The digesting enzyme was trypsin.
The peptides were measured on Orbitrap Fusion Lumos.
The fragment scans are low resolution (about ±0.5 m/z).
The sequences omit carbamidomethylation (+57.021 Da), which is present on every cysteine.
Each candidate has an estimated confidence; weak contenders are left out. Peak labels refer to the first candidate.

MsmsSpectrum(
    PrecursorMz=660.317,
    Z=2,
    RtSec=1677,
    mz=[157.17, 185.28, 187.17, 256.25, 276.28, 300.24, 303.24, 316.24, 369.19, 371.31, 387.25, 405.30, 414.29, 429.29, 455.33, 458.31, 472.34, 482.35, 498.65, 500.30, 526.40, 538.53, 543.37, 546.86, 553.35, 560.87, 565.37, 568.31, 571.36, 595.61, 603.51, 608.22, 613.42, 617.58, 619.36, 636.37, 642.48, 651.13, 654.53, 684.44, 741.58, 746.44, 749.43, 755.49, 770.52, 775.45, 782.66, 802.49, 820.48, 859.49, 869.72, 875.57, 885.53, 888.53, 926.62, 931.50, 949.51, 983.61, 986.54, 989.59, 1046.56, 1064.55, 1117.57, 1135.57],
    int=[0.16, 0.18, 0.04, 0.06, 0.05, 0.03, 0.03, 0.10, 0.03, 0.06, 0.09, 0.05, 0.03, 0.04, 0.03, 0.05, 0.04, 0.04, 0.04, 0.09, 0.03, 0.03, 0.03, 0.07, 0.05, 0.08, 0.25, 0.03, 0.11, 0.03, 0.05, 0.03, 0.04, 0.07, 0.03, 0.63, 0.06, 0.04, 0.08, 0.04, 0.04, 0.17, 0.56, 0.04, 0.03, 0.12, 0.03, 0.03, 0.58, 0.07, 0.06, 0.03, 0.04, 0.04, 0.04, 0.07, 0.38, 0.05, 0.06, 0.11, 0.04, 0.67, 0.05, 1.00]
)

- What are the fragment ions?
  1135.57 y10 | 1064.55 y9 | 636.37 y5 | 820.48 y7 | 749.43 y6 | 949.51 y8 | 565.37 y4 | 185.28 b2 | 157.17 a2 or y1-H2O | 571.36 b6 | 387.25 y3-H2O | 500.30 b5 | 931.50 y8-H2O | 371.31 b4 | 256.25 b3 | 276.28 y2 | 553.35 b6-H2O | 405.30 y3 | 472.34 a5 | 684.44 b7 | 482.35 b5-H2O | 1046.56 y9-H2O | 755.49 b8 | 543.37 a6 | 619.36 y5-NH3 | 568.31 y10 2+ | 802.49 y7-H2O

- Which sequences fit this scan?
  ALADEALACETR
Confidence in the match: 99%

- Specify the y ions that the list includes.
  y2, y3, y4, y5, y6, y7, y8, y9 and y10.